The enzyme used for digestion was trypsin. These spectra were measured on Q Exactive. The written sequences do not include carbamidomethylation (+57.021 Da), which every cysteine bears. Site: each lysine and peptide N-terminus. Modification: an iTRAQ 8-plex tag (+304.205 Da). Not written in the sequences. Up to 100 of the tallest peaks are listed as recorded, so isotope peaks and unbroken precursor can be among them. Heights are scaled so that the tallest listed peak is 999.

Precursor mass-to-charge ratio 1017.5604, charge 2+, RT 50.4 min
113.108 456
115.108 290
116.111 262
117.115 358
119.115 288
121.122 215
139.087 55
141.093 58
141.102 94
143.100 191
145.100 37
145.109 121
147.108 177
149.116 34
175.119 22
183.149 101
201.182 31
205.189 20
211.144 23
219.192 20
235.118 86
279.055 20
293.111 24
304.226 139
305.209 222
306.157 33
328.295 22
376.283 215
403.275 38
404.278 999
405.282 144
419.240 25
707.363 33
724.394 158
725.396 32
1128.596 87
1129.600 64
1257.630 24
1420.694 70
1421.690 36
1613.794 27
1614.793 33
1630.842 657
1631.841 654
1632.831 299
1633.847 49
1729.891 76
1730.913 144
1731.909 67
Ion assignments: 113.108 is tag reporter; 115.108 is tag reporter; 116.111 is tag reporter; 117.115 is tag reporter; 119.115 is tag reporter; 121.122 is tag reporter; 175.119 is y_1; 183.149 is int PI-CO; 211.144 is int PI; 235.118 is int PH; 293.111 is int YE; 305.209 is tag ion; 306.157 is y_2; 376.283 is a_1; 404.278 is b_1; 405.282 is b_1 iso1; 419.240 is y_3; 707.363 is y_6-NH3; 724.394 is y_6; 725.396 is y_6 iso1; 1128.596 is y_10; 1129.600 is y_10 iso1; 1257.630 is y_11; 1420.694 is y_12; 1421.690 is y_12 iso1; 1613.794 is y_14-NH3; 1614.793 is y_14-NH3 iso1; 1630.842 is y_14; 1631.841 is y_14 iso1
Possible sequences: {"VPIYEGYALPHAIMR": "near certain"}
Modified residues: only the fixed ones; Monoisotopic mass: 2033.1075 Da; Intensity explained: 77%; Bond coverage: 8 of 14; Measured neutral mass: 2033.106 Da; Specificity: one end was not made by the enzyme; Order not fixed by the main ion series: P2-I3, G6-L9, P10-A12